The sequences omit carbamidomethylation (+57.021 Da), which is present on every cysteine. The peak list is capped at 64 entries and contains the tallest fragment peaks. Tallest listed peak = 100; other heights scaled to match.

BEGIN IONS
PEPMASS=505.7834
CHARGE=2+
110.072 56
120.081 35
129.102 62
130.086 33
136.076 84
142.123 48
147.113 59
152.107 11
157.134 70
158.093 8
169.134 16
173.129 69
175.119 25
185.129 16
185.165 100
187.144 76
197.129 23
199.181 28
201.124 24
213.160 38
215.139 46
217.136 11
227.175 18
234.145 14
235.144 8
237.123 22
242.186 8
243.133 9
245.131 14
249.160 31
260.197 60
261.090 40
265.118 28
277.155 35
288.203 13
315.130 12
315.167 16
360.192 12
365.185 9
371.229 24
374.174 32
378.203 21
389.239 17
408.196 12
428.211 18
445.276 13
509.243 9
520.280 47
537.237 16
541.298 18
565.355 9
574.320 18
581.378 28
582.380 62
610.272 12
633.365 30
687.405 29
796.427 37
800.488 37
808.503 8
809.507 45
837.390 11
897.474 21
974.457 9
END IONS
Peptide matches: {"ITYIMELK": "99%"}
PTMs: none
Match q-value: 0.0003
Precursor neutral mass: 1009.552 Da
Ions assigned: {"y1-H2O": 129.102, "y1-NH3": 130.086, "Imm-Y": 136.076, "y1": 147.113, "a2": 187.144, "b2-H2O": 197.129, "b2": 215.139, "y2-H2O": 242.186, "y2": 260.197, "b3-H2O": 360.192, "y3-H2O": 371.229, "internal IME": 374.174, "b3": 378.203, "y3": 389.239, "internal YIM": 408.196, "internal TYIM": 509.243, "y4": 520.280, "internal YIME": 537.237, "y5": 633.365, "y6": 796.427, "y7": 897.474}

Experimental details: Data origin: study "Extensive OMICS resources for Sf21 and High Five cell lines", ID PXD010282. Species listed for the study: Spodoptera frugiperda and Trichoplusia ni. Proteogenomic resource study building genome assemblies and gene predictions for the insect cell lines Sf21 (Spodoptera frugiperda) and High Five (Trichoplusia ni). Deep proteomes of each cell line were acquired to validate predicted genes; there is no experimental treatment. Sample conditions: strain: Sf21; material: cells; extract: tryptic peptides, high pH reversed-phase prefractionated; method: MaxQuant Andromeda peak list, HCD FTMS. The protein sample was treated with trypsin for digestion. Charge deconvolution was applied to those fragments whose charge was readable.